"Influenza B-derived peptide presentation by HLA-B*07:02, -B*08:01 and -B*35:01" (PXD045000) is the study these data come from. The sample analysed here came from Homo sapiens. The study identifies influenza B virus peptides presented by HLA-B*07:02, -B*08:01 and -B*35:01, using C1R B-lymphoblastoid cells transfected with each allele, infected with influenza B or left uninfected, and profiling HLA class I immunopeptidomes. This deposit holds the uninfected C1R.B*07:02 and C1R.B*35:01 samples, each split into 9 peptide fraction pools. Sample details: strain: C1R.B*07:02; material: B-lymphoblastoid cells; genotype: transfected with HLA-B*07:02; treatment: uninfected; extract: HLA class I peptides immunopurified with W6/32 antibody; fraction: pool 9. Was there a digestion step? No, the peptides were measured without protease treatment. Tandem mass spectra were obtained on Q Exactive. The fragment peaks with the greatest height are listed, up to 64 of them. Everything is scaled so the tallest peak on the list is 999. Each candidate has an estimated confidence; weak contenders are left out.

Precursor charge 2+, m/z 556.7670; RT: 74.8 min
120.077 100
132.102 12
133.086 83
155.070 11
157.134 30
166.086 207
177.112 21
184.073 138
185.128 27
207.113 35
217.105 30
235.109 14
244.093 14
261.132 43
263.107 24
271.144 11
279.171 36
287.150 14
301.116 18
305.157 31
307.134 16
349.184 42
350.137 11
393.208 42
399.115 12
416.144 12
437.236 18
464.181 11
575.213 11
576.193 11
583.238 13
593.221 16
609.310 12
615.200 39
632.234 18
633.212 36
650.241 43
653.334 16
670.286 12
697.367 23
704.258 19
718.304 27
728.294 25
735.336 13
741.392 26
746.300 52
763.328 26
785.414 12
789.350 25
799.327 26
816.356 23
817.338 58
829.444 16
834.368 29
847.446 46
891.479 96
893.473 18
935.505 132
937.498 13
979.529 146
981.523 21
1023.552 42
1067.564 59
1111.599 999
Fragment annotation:
166.09: y1
279.17: y2
235.11: b2
350.14: b3
464.18: b4
593.22: b5
650.24: b6
763.33: b7
834.37: b8
575.21: b5-H2O
576.19: b5-NH3
632.23: b6-H2O
633.21: b6-NH3
746.30: b7-NH3
816.36: b8-H2O
817.34: b8-NH3
207.11: a2
735.34: a7
Hits:
1) SFDNEGIAIF: 0.99
Mods: none; Calculated mass: 1111.5186 Da; Precursor mass error: +0.8 ppm; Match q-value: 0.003; Species: Homo sapiens